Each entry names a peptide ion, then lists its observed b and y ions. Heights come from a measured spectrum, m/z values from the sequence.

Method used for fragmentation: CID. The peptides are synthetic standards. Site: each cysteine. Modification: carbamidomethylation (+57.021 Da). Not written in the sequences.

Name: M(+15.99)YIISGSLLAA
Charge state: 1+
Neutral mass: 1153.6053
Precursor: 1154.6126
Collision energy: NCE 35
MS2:
424.190=3 b3
537.274=3 b4
618.346=4 y7
624.306=2 b5
681.328=2 b6
731.430=4 y8
768.360=6 b7
844.514=2 y9
881.444=32 b8
994.528=74 b9
1065.565=100 b10

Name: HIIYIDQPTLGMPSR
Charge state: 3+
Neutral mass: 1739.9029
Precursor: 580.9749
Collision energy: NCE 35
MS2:
175.119=1 y1
251.150=11 b2
262.151=11 y2
320.694=2 b5^2+
330.679=2 y6^2+
359.204=36 y3
364.234=6 b3
378.208=10 b6^2+
429.729=71 y8^2+
442.237=12 b7^2+
490.244=31 y4
493.758=6 y9^2+
527.298=14 b4
541.287=24 b9^2+
547.266=100 y5
551.271=8 y10^2+
597.830=23 b10^2+
626.340=42 b11^2+
640.382=25 b5
660.350=16 y6
689.345=3 y12^2+
691.860=50 b12^2+
740.387=3 b13^2+
745.887=4 y13^2+
755.409=23 b6
761.397=6 y7
783.903=5 b14^2+
802.429=1 y14^2+
858.450=20 y8
883.467=57 b7
986.509=1 y9
1081.568=2 b9

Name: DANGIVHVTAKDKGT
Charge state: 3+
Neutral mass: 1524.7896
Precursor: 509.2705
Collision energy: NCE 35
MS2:
187.071=11 b2
301.114=3 b3
305.182=1 y3
358.136=9 b4
360.698=2 y7^2+
410.232=7 y8^2+
420.209=2 y4
454.235=7 b9^2+
471.220=24 b5
478.762=19 y9^2+
489.754=2 b10^2+
528.296=47 y10^2+
548.304=2 y5
553.801=2 b11^2+
584.838=23 y11^2+
611.315=2 b12^2+
613.349=61 y12^2+
619.341=2 y6
670.370=100 y13^2+
675.362=6 b13^2+
703.873=2 b14^2+
705.889=2 y14^2+
707.347=2 b7
720.389=5 y7
819.457=3 y8

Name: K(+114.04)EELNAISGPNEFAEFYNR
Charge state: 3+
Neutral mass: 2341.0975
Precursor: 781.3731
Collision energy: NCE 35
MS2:
289.162=9 y2
300.150=3 y4^2+
307.661=3 b4^2+
372.188=9 b2
400.190=6 y6^2+
452.225=28 y3
456.743=6 b7^2+
473.725=3 y7^2+
500.259=14 b8^2+
501.230=7 b3
528.770=15 b9^2+
538.246=9 y8^2+
577.296=8 b10^2+
595.267=2 y9^2+
599.294=44 y4
614.314=11 b4
634.318=13 b11^2+
643.794=48 y10^2+
672.304=68 y11^2+
698.839=85 b12^2+
715.820=84 y12^2+
728.336=68 y5
772.362=100 y13^2+
799.373=68 y6
807.881=26 y14^2+
864.902=10 y15^2+
872.413=35 b15^2+
912.479=63 b7
921.444=19 y16^2+
946.442=52 y7
999.511=42 b8
1027.479=10 b17^2+
1050.487=9 y18^2+
1056.532=31 b9
1075.484=20 y8
1084.500=4 b18^2+
1153.585=3 b10
1189.527=4 y9
1267.628=2 b11
1286.580=8 y10
1343.601=7 y11
1396.670=2 b12
1430.634=9 y12
1543.718=2 y13

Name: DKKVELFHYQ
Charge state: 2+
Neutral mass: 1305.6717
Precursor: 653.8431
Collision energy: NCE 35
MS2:
244.129=9 b2
300.671=4 b5^2+
310.140=14 y2
354.179=3 y5^2+
357.213=1 b6^2+
372.224=5 b3
447.199=16 y3
471.293=12 b4
499.277=4 b8^2+
532.282=29 y8^2+
580.809=33 b9^2+
594.267=18 y4
596.330=100 y9^2+
600.335=16 b5
707.351=15 y5
713.419=13 b6
836.394=31 y6
860.488=13 b7
935.462=39 y7
997.547=21 b8
1063.557=32 y8
1160.610=12 b9

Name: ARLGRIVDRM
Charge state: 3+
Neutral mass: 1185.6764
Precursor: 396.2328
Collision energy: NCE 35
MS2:
211.097=20 y3^2+
277.680=50 b5^2+
306.159=40 y2
341.230=20 b3
383.756=20 b7^2+
421.186=20 y3
423.734=10 y7^2+
441.269=100 b8^2+
480.276=70 y8^2+
519.320=70 b9^2+
520.255=40 y4
554.352=70 b5
633.339=20 y5